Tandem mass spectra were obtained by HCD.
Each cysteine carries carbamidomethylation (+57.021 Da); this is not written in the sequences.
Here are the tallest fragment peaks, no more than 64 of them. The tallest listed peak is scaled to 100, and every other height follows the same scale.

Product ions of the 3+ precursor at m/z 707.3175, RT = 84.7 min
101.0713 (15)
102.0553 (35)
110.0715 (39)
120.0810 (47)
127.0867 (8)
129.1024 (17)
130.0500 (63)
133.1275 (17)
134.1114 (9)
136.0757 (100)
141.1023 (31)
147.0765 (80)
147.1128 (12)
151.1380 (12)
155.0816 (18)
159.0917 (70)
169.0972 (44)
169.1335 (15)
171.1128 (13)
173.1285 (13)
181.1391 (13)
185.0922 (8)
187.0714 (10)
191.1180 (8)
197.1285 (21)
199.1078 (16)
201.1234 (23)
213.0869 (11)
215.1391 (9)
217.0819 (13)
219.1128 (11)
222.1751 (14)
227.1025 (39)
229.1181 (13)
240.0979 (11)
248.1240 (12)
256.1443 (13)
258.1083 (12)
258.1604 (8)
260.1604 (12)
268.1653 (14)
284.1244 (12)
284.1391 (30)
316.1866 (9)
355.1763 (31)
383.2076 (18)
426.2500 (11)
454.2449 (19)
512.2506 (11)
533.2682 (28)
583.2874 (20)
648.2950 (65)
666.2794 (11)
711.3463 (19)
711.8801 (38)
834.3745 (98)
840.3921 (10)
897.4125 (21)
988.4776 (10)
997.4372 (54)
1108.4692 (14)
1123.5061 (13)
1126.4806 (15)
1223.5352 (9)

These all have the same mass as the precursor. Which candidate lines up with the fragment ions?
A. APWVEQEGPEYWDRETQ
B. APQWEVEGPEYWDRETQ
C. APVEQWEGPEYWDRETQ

Select A (APWVEQEGPEYWDRETQ). Ion matches (b and y): 16 for A, 13 for B and 14 for C.

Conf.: 99%
Ions assigned: Y immonium = 136.08, y6 = 834.37, y1 = 147.08, W immonium = 159.09, y5 = 648.30, y1-NH3 = 130.05, y7 = 997.44, b2 = 169.10, PE internal = 227.10, E immonium = 102.06, a2 = 141.10, b3 = 355.18, PW internal = 284.14, y4 = 533.27, VE-CO internal = 201.12, b8 = 897.41, b5 = 583.29, b6 = 711.35, b4 = 454.24, PWV internal = 383.21, GP internal = 155.08, PE-CO internal = 199.11, y8 = 1126.48, Q immonium = 101.07, y8-H2O = 1108.47, b10 = 1123.51, VE internal = 229.12, PW-CO internal = 256.14, EGP internal = 284.12, y2 = 248.12, EQ internal = 258.11, PWVE internal = 512.25, a4 = 426.25, EQ-H2O internal = 240.10, EG internal = 187.07, b7 = 840.39, y9 = 1223.54, GP-CO internal = 127.09